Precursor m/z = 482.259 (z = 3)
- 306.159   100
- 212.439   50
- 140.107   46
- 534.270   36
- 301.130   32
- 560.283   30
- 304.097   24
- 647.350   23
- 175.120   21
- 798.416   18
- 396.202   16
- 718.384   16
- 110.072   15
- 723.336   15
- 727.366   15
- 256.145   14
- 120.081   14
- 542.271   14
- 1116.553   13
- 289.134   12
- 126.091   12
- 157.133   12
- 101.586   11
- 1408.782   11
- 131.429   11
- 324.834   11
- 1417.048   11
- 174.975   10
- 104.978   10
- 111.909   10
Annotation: 175.120 y_1 +R; 306.159 y_2 +M; 534.270 y_4 +LD; 647.350 y_5 +L; 718.384 y_6 +A; 301.130 b_2 +HY; 727.366 b_5 +LEK[+56.0262]; 798.416 b_6 +A; 289.134 y_2-NH3; 396.202 b_3-H2O; 110.072 imm H
Candidate: HYLEK[+56.0262]ALLDMR
Estimated confidence: 90%
Molecular formula: C65H105N17O18S | Matched intensity: 48% | Backbone bonds with an ion: 6 of 10 | Organism: Mus musculus | Measured neutral mass: 1443.755 Da | Specificity: one end was not made by the enzyme

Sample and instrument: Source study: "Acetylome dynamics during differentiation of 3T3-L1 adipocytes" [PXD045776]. The sample derives from Mus musculus. Sample conditions: strain: 3T3-L1; material: differentiating adipocyte cells; extract: acetyl-lysine peptide immunoaffinity enrichment. Digestion protease: trypsin. Measurements were performed with Q Exactive HF as the instrument.